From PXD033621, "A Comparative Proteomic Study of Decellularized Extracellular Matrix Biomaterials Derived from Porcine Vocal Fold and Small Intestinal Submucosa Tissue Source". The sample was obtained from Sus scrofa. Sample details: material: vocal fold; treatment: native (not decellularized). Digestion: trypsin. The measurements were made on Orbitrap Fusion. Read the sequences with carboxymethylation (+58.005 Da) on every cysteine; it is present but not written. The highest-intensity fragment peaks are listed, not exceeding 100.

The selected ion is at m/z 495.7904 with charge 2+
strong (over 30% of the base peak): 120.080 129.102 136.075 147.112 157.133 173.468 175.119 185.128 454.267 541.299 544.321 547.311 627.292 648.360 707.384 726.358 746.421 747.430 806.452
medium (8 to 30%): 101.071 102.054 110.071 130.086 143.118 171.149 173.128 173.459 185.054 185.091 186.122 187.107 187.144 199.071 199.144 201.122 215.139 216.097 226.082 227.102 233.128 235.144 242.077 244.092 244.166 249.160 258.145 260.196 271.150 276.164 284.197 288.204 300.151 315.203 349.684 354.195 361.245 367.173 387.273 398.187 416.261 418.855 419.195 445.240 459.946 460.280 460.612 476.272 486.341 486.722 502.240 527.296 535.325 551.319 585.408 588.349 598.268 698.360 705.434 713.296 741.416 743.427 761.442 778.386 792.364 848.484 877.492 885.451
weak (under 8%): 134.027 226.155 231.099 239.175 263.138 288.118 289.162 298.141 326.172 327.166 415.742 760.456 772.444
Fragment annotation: imm(Q) (101.071) | imm(Y) (136.075) | a2 (157.133) | y1 (175.119) | b2 (185.128) | b3 (284.197) | y2 (288.204) | y6^2 (354.195) | y4 (416.261) | y5-17 (527.296) | y5 (544.321) | y6 (707.384) | y7 (806.452) | y8 (877.492)
Top candidate: LAVYQAGLR
How sure: 99%
Lower-ranked matches: none
Formula: C45H75N13O12
Calculated mass: 989.5658 Da
Bonds covered: 7 of 8
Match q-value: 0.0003
Neutral mass: 989.566 Da
Probably mixed in: TQHPYVLTADTLK/3 at m/z 496.27, with y1 (147.112) | y2 (260.196) | y3 (361.245) | b3 (367.173) | y4 (476.272) | y5 (547.311) | b5 (627.292) | y6 (648.360) | b6 (726.358) | y7 (761.442)